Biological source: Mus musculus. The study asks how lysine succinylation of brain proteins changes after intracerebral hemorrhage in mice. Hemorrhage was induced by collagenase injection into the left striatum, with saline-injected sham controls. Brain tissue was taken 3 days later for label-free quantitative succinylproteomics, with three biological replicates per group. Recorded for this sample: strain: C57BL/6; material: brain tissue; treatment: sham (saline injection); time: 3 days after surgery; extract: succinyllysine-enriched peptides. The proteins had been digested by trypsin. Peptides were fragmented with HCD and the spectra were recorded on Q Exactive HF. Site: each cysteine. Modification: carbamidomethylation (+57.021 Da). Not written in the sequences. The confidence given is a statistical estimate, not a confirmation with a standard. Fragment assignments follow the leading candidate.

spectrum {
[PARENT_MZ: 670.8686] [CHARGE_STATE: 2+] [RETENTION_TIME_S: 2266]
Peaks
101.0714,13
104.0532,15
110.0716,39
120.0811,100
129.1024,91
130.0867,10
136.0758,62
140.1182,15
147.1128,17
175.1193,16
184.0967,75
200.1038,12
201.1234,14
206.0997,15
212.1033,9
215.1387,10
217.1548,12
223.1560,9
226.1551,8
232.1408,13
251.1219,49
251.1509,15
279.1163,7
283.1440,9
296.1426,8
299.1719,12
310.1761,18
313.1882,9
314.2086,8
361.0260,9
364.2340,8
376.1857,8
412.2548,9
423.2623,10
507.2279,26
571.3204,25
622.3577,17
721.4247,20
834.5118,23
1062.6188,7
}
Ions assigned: [(147.1128, "y1 +K"), (310.1761, "y2 +Y"), (423.2623, "y3 +L"), (622.3577, "y5 +AQ"), (721.4247, "y6 +V"), (834.5118, "y7 +L"), (1062.6188, "y8 +K[+100.0160]"), (279.1163, "b2 +MF"), (507.2279, "b3 +K[+100.0160]"), (129.1024, "y1-H2O"), (130.0867, "y1-NH3"), (251.1219, "a2"), (200.1038, "internal AQ"), (299.1719, "internal VAQ"), (313.1882, "internal AQL"), (376.1857, "internal FK[+100.0160]"), (412.2548, "internal LVAQ"), (101.0714, "Imm-Q"), (104.0532, "Imm-M"), (120.0811, "Imm-F"), (136.0758, "Imm-Y")]
Ranked matches:
  MFK[+100.0160]LVAQLYK (prob. 90%)
PTMs: succinylation on K3; Formula: C64H101N13O16S; Mass error: +1.2 ppm; Matched intensity: 63%; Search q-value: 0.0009; Residues whose order the peaks leave open: M1-F2, A6-Q7